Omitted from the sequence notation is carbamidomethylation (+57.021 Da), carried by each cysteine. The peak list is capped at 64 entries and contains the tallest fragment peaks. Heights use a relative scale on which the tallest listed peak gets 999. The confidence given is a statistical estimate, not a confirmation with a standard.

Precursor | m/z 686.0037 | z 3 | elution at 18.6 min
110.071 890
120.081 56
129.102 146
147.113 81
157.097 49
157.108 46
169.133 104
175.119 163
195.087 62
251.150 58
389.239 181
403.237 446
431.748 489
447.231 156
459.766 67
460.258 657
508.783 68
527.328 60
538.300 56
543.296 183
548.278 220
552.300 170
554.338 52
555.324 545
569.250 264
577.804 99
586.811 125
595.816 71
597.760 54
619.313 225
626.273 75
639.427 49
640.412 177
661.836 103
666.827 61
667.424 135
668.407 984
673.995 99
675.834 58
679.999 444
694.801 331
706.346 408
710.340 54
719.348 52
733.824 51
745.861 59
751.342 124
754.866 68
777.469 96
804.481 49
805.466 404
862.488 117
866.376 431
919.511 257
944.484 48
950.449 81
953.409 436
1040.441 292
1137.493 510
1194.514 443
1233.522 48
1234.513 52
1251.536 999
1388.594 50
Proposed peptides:
1. RVLGQ[+0.9840]LHGGPSSCSATGTNR, high, 95%
Molecular formula: C82H138N30O30S
Bond coverage: 14 of 19
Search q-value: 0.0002
Stretches of unproven order: V2-Q5, G17-N19
Peak labels:
m/z 175.119: y1
m/z 447.231: y4
m/z 548.278: y5
m/z 619.313: y6
m/z 706.346: y7
m/z 866.376: y8
m/z 953.409: y9
m/z 1040.441: y10
m/z 1137.493: y11
m/z 569.250: y11^2
m/z 1194.514: y12
m/z 597.760: y12^2
m/z 1251.536: y13
m/z 626.273: y13^2
m/z 1388.594: y14
m/z 694.801: y14^2
m/z 751.342: y15^2
m/z 950.449: y19^2
m/z 555.324: b5
m/z 668.407: b6
m/z 805.466: b7
m/z 403.237: b7^2
m/z 862.488: b8
m/z 431.748: b8^2
m/z 919.511: b9
m/z 460.258: b9^2
m/z 508.783: b10^2
m/z 552.300: b11^2
m/z 595.816: b12^2
m/z 675.834: b13^2
m/z 719.348: b14^2
m/z 754.866: b15^2
m/z 157.108: y1-H2O
m/z 1233.522: y13-H2O
m/z 1234.513: y13-NH3
m/z 120.081: b2-NH3^2
m/z 538.300: b5-NH3
m/z 543.296: b11-H2O^2
m/z 586.811: b12-H2O^2
m/z 666.827: b13-H2O^2
m/z 710.340: b14-H2O^2
m/z 745.861: b15-H2O^2
m/z 527.328: a5
m/z 640.412: a6
m/z 777.469: a7
m/z 679.999: precursor-H2O^3
m/z 195.087: int. HG
m/z 251.150: int. LH
m/z 110.071: H immonium

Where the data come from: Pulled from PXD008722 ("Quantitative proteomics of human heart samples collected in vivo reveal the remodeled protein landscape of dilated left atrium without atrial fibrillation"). The sample was prepared from Homo sapiens. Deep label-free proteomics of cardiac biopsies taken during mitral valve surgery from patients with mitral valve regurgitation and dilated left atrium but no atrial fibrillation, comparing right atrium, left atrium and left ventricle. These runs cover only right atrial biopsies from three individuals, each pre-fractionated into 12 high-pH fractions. Enzyme used for proteolysis: trypsin. MS2 spectra: HCD, acquired on Q Exactive.